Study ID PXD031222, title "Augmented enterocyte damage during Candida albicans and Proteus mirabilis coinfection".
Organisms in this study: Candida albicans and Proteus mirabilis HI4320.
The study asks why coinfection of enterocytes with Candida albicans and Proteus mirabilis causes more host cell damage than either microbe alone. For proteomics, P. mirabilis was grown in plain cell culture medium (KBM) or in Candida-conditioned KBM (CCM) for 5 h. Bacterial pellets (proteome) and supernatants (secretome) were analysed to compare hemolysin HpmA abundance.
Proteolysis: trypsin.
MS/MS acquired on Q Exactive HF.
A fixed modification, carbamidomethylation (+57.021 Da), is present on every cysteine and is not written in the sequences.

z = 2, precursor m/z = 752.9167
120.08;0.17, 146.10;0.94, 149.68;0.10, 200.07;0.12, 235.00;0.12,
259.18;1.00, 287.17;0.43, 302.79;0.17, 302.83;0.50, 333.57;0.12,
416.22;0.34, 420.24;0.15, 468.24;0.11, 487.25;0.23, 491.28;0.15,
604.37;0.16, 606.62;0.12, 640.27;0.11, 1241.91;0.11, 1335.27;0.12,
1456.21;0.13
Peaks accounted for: 420.24 is y4; 491.28 is y5; 604.37 is y6; 287.17 is b2; 416.22 is b3; 487.25 is b4; 259.18 is a2; 120.08 is immonium F
Proposed peptides:
1. (+26)-IFEALETALATATK, 40%
Precursor neutral mass: 1503.819 Da